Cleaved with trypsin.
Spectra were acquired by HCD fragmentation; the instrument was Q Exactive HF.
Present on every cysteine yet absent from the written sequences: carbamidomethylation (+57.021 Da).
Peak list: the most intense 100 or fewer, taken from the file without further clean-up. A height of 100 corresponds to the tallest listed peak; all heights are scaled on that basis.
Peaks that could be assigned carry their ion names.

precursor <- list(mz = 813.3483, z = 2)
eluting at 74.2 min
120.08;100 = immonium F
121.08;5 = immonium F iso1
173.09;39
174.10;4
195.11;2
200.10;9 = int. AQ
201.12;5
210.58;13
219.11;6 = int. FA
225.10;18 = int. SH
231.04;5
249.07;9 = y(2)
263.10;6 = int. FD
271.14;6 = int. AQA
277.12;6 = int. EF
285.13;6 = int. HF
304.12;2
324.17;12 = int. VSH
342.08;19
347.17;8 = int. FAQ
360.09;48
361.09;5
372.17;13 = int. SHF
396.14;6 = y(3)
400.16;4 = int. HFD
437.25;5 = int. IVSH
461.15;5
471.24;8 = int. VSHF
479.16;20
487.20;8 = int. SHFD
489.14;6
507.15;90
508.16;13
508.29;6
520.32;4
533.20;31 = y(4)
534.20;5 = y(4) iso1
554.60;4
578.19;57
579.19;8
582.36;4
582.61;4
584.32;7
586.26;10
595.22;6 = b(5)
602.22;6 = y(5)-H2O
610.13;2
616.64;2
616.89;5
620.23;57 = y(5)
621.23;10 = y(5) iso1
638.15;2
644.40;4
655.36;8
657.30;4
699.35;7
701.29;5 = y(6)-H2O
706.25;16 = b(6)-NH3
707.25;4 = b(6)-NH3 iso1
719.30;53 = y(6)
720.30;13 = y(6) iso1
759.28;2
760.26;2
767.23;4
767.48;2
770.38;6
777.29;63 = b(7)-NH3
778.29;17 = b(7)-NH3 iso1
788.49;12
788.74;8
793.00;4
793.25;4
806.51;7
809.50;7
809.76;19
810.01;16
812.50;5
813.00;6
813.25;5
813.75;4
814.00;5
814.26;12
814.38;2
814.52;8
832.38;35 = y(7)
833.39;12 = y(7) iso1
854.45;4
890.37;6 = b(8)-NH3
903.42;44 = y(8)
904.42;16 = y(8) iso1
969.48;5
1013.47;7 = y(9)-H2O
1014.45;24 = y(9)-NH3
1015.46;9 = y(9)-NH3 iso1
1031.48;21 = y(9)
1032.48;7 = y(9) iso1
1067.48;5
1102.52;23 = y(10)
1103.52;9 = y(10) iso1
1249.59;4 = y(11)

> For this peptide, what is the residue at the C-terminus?
Aspartate, symbol D.

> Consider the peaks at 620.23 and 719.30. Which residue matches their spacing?
The gap equals 99.07 and corresponds to valine (V), which has a residue mass of 99.07.

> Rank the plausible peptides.
#1 CSEFAQAIVSHFDD [0.99]

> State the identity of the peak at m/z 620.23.
m/z 620.23 is labelled y(5), which refers to the last 5 residues (SHFDD), charge 1+.

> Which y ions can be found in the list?
y2, y3, y4, y5, y6, y7, y8, y9, y10 and y11.

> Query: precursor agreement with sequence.
Calc. m/z 813.3487, error -0.4 ppm.